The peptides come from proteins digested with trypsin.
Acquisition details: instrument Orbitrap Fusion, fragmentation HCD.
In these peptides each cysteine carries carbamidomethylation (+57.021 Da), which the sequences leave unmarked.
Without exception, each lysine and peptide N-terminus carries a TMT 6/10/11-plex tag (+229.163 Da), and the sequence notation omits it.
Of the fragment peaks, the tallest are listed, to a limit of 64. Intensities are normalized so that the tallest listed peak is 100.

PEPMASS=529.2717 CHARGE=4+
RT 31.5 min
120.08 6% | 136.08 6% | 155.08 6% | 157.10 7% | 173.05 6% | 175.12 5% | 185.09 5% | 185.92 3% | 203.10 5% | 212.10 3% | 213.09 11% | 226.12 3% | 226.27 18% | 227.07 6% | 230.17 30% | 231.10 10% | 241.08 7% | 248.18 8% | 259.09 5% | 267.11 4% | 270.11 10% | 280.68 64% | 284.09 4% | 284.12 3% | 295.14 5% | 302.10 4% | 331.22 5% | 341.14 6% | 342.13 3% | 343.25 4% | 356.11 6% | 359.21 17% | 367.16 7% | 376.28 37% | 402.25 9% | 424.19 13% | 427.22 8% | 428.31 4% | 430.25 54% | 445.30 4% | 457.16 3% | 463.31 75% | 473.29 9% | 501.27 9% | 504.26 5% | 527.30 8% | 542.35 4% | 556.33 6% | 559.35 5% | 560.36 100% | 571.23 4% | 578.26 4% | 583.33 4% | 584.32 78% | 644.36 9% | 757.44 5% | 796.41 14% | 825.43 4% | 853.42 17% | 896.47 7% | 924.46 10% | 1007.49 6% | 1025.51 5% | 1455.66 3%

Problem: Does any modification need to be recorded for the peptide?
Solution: Yes, modified as follows: deamidation on N6.

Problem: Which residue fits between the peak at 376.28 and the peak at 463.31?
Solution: Taking the difference yields 87.03, in agreement with serine (S), residue mass 87.03.

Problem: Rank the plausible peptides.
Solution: EAPGPN(+0.98)GATEEDGVPSK [confident, 98%]

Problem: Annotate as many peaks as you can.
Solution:
mz,ion
155.08,int(PG)
157.10,int(GV)
173.05,int(N(+0.98)G)
185.09,int(PS)
203.10,int(TE-CO)
213.09,int(PN(+0.98))
226.12,int(APG)
230.17,whole tag
231.10,int(TE)
241.08,int(EE-H2O)
259.09,int(EE)
270.11,int(GPN(+0.98))
280.68,y(3)^2+
284.09,int(EDG-H2O)
302.10,int(EDG)
331.22,a(1)
341.14,int(PN(+0.98)GA)
359.21,b(1)
367.16,int(PGPN(+0.98))
376.28,y(1)
402.25,a(2)
430.25,b(2)
445.30,y(2)-H2O
463.31,y(2)
527.30,b(3)
542.35,y(3)-H2O
556.33,a(4)
560.36,y(3)
584.32,b(4)
796.41,b(6)
825.43,a(7)
853.42,b(7)
896.47,a(8)
924.46,b(8)
1007.49,b(9)-H2O
1025.51,b(9)
1455.66,b(13)

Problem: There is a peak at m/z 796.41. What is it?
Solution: m/z: 796.41 | Ion: b(6) | Description: the first 6 residues (EAPGPN), charge 1+

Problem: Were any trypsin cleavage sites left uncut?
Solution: No.

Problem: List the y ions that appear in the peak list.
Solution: y1, y2 and y3.

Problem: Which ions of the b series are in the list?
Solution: b1, b2, b3, b4, b6, b7, b8, b9 and b13.